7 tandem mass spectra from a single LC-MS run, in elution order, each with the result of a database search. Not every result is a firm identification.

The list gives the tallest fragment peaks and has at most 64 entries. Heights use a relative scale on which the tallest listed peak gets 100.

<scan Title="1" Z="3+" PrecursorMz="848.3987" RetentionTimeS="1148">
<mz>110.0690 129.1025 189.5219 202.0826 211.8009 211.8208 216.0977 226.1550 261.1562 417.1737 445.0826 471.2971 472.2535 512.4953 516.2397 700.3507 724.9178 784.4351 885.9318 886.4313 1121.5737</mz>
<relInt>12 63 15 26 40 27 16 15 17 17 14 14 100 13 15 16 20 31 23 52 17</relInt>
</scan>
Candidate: SNTNVEQPKEEN(+0.98)NTEKEVPNNK
Certainty: 50%
Next best: SNTNVEQPKEENN(+0.98)TEKEVPNNK (40%)
Precursor neutral mass: 2542.174 Da
Peaks accounted for (first sequence): y2 261.16, y4 472.25, y15++ 885.93, b2 202.08, b4 417.17, b5 516.24, y1-H2O 129.10

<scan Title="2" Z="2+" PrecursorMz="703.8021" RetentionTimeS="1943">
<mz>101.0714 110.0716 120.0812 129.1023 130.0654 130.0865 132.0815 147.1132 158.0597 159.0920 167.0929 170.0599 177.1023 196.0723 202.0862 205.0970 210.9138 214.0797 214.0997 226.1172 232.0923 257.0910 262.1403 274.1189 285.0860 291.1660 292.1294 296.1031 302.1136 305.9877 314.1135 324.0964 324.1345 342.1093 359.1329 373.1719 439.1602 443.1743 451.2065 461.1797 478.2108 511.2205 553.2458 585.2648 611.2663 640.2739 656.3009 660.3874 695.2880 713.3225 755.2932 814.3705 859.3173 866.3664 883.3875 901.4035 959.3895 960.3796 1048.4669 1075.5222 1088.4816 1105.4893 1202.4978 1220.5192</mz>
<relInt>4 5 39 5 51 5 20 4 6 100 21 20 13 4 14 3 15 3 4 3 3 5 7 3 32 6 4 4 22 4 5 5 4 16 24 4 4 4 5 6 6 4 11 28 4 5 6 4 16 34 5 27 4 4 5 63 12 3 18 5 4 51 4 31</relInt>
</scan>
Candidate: WDGFSTGAH(+57.02)EDK
Certainty: 75%
Precursor neutral mass: 1405.590 Da
Peaks accounted for: y1 147.11, y2 262.14, y4 585.26, y5 656.30, y6 713.32, y7 814.37, y8 901.40, y8++ 451.21, y9 1048.47, y10 1105.49, y10++ 553.25, y11 1220.52, b2 302.11, b3 359.13, y1-H2O 129.10, y1-NH3 130.09, y3-H2O 373.17, y8-H2O 883.39, a2 274.12, prec-NH3++ 695.29, GF-CO internal 177.10, GF internal 205.10, GFS internal 292.13, H(+57.02)ED internal 439.16, imm H 110.07, imm F 120.08, imm W 159.09

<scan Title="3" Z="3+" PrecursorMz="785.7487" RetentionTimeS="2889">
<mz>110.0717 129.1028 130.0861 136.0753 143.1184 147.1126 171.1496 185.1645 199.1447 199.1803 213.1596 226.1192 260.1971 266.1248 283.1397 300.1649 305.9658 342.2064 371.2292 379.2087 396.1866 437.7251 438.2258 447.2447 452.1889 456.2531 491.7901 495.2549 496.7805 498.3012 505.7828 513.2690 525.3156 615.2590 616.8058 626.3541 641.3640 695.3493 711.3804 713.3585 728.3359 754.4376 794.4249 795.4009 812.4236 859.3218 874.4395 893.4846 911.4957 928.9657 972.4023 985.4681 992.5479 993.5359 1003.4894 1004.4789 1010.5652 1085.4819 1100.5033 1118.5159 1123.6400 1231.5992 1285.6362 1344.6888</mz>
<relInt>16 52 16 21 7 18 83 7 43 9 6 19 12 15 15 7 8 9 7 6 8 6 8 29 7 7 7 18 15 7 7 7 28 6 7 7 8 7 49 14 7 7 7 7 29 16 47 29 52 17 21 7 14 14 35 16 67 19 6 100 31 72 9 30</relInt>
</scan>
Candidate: VVGNKPASGTVIIDEYGEHQIK picked at isotope +1
Certainty: 99%
Calculated monoisotopic mass: 2353.2278 Da | Matched intensity: 78% | Precursor neutral mass: 2354.224 Da (M+1 peak)
Peaks accounted for: y1 147.11, y2 260.20, y4 525.32, y6 711.38, y7 874.44, y7++ 437.73, y8 1003.49, y9 1118.52, y10 1231.60, y11 1344.69, y17++ 928.97, b2 199.14, b5 498.30, b10 911.50, b10++ 456.25, b11 1010.57, b11++ 505.78, b12 1123.64, y1-H2O 129.10, y1-NH3 130.09, y3-NH3 371.23, y8-H2O 985.47, y9-H2O 1100.50, b10-H2O 893.48, b10-H2O++ 447.24, b11-H2O 992.55, b11-NH3 993.54, b11-H2O++ 496.78, a2 171.15, VI-CO internal 185.16, VI internal 213.16, HQ internal 266.12, GNK internal 300.16, HQI internal 379.21, GEHQ internal 452.19, PASGTV internal 513.27, imm H 110.07, imm Y 136.08, y7++ M+1 438.23

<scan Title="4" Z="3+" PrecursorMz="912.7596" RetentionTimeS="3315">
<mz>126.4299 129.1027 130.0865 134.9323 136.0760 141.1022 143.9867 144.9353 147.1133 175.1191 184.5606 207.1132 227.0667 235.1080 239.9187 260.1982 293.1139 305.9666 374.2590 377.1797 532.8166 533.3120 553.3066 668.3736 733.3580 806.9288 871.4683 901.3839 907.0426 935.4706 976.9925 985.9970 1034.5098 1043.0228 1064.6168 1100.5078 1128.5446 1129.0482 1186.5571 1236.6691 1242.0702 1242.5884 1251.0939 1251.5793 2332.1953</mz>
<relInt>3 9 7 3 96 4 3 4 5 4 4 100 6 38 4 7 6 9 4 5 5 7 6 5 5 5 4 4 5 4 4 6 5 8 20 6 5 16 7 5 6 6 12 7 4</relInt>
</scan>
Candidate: AYEDGDNTEQ(+0.98)FEVGDHRSPVEVLK picked at isotope +1
Certainty: 90%
Calculated monoisotopic mass: 2734.2358 Da | Matched intensity: 76% | Precursor neutral mass: 2735.257 Da (M+1 peak)
Peaks accounted for: y1 147.11, y2 260.20, y9 1064.62, y9++ 532.82, y11 1236.67, y12++ 668.37, y16++ 935.47, y17++ 986.00, y18++ 1043.02, y20++ 1129.05, y21++ 1186.56, y22++ 1251.09, b2 235.11, y1-H2O 129.10, y1-NH3 130.09, y17-H2O++ 976.99, y18-NH3++ 1034.51, y22-H2O++ 1242.07, a2 207.11, YE internal 293.11, imm Y 136.08

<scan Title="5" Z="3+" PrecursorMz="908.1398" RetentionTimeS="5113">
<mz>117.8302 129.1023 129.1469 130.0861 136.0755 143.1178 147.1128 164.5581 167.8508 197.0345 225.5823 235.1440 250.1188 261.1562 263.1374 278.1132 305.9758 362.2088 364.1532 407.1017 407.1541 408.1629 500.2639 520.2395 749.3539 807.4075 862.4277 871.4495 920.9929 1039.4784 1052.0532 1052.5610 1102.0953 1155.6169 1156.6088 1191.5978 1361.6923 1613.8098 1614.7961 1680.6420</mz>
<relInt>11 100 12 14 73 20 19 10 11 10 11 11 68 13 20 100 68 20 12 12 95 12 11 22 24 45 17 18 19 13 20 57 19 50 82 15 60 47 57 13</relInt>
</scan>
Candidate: NYELVYVVKPNSDEEVREAILNK picked at isotope +1
Certainty: 90%
Calculated monoisotopic mass: 2720.4021 Da | Matched intensity: 58% | Precursor neutral mass: 2721.398 Da (M+1 peak)
Peaks accounted for: y1 147.11, y2 261.16, y14 1613.81, y14++ 807.41, y15++ 871.45, y16++ 920.99, y18++ 1052.05, b2 278.11, b3 407.15, b4 520.24, y1-H2O 129.10, y1-NH3 130.09, a2 250.12, VY-CO internal 235.14, VY internal 263.14, VYV internal 362.21, imm Y 136.08, y18++ M+1 1052.56

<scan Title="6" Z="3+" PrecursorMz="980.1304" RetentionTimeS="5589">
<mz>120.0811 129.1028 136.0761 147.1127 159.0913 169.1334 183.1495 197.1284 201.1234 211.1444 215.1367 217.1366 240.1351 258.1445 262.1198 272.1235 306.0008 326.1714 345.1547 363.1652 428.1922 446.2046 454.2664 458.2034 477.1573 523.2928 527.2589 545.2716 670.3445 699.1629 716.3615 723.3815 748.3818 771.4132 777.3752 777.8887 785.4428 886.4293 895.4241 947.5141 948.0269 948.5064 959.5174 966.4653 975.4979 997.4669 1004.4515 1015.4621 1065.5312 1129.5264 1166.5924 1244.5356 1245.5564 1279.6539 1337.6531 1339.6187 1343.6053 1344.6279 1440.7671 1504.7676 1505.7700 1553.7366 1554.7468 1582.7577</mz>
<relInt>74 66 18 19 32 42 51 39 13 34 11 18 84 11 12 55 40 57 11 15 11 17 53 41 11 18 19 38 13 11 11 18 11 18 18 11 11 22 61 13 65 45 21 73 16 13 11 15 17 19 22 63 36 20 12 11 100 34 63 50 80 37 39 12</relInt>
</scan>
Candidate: GGFTTVIC(+57.02)M(+15.99)ANTNPIVDNEDTFNYVK picked at isotope +2
Certainty: 80%
Next best: GGFTTVIC(+57.02)M(+15.99)ANTN(+0.98)PIVDNEDTFNYVK picked at isotope +1 (5%)
The 1 Da shift has two readings: isotope or deamidation.
Precursor neutral mass: 2937.369 Da (M+2 peak)
Peaks accounted for (first sequence): y1 147.11, y4 523.29, y5 670.34, y6 771.41, y7 886.43, y8 1015.46, y9 1129.53, y10 1244.54, y11 1343.61, y13 1553.74, y13++ 777.38, b3 262.12, b4 363.17, y1-H2O 129.10, y8-H2O 997.47, b4-H2O 345.15, b5-H2O 446.20, b6-H2O 545.27, imm F 120.08, imm Y 136.08, y13 M+1 1554.75

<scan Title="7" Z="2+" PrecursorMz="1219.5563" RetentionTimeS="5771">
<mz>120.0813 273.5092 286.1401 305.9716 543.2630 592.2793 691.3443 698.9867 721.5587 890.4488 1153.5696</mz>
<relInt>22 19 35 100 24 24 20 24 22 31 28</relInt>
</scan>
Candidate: DLGMMAMTYGNVYVAQVAMGADK picked at isotope +2
Certainty: 50%
Next best: DLGMMAMTYGN(+0.98)VYVAQVAMGADK picked at isotope +1 (5%)
The 1 Da shift has two readings: isotope or deamidation.
Precursor neutral mass: 2437.098 Da (M+2 peak)
Peaks accounted for (first sequence): y6 592.28, y7 691.34, y9 890.45, b3 286.14

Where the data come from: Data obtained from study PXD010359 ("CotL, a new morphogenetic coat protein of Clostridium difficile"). Sample source (organism): Clostridioides difficile 630. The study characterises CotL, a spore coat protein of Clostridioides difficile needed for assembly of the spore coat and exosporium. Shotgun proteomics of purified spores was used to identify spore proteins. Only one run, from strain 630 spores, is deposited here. Sample conditions: strain: 630; material: spores; extract: total spore proteins, urea 8 M. Protease for the digest: trypsin. Spectra from Q Exactive HF, fragmentation method HCD.